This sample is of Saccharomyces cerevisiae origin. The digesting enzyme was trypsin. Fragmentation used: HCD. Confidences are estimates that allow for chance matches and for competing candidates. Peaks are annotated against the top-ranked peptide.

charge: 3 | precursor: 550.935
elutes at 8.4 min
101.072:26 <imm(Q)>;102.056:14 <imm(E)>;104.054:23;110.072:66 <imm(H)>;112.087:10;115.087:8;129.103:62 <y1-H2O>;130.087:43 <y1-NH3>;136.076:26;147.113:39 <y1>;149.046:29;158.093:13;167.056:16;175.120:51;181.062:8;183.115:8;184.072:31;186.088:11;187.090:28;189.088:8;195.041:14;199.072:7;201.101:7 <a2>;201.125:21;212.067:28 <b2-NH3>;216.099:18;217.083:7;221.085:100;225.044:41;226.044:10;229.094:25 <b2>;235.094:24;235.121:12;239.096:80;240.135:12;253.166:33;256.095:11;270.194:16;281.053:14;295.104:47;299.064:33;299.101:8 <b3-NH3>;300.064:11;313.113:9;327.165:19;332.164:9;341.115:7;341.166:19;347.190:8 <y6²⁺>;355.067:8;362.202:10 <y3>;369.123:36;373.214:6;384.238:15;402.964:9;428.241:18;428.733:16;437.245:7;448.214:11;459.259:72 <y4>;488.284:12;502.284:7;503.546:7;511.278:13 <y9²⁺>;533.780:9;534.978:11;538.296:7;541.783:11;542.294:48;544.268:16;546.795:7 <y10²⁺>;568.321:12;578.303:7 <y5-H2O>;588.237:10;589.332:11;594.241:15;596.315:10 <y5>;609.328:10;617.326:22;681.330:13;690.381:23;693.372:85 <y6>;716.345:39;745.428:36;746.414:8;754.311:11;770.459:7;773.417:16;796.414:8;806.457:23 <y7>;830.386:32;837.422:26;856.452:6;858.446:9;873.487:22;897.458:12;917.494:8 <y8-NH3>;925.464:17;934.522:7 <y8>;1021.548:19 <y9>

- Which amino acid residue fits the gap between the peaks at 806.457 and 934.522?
  Delta = 128.065; match: glutamine (Q) (residue mass 128.059).

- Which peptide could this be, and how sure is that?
  1) NNSENASQLPHPSQK	0.99